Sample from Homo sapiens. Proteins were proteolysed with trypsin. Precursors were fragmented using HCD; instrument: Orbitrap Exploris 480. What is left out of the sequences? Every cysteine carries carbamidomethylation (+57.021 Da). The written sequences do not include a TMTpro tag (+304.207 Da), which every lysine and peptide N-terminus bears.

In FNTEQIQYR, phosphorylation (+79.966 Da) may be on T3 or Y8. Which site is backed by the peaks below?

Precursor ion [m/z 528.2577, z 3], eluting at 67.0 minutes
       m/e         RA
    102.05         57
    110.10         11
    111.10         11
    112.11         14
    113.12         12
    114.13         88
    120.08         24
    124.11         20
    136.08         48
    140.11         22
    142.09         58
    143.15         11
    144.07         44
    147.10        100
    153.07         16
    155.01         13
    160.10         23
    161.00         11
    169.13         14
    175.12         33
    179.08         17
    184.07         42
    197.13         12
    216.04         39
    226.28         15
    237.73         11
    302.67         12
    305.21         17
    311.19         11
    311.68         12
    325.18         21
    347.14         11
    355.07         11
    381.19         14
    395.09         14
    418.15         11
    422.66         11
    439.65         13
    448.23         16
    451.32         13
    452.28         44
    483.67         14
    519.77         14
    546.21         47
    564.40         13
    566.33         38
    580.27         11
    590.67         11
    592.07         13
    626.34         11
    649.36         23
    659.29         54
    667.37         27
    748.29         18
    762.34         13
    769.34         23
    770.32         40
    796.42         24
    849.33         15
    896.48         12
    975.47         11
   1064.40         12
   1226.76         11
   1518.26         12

The location is Y8: FNTEQIQY[+79.9663]R. It is Y8, and not T3, that fits y3 at 546.21, y4 at 659.29 and b3 at 667.37.

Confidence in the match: 0.99
Marked peaks:
175.12 y1
418.15 y2
546.21 y3
659.29 y4
452.28 b1
566.33 b2
667.37 b3
796.42 b4
770.32 y5-17
649.36 b3-18
102.05 imm. E
120.08 imm. F
136.08 imm. Y
216.04 imm. Y(ph)
305.21 tag ion